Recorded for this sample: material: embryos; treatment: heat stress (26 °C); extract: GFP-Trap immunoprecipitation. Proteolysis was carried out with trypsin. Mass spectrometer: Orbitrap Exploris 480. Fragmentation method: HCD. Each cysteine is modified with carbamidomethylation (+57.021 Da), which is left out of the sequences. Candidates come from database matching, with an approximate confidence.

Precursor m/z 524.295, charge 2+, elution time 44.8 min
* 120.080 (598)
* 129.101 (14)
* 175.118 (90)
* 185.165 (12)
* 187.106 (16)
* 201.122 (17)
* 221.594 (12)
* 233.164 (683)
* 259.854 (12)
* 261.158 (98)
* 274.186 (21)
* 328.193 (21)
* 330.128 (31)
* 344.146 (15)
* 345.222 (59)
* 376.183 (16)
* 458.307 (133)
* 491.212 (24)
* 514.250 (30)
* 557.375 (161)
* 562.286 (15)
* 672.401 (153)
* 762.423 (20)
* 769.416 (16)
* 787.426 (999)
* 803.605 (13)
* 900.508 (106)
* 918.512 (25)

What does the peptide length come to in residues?
The peptide has 9 residues.

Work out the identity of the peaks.
175.118 = y1 +R, 274.186 = y2 +V, 345.222 = y3 +A, 458.307 = y4 +L, 557.375 = y5 +V, 672.401 = y6 +D, 787.426 = y7 +D, 900.508 = y8 +I, 261.158 = b2 +FI, 376.183 = b3 +D, 491.212 = b4 +D, 328.193 = y3-NH3, 769.416 = y7-H2O, 233.164 = a2, 330.128 = int(DDV), 344.146 = int(IDD), 120.080 = Imm-F

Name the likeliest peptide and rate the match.
1. FIDDVLAVR (prob. 0.99)

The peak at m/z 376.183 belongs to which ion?
Peak m/z 376.183 -> b3: the first 3 residues (FID), charge 1+.

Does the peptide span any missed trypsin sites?
Zero.

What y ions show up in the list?
y1, y2, y3, y4, y5, y6, y7 and y8.

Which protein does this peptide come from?
RTP1_C1 domain-containing protein (ekl-6, Q22528), residues 179 to 187.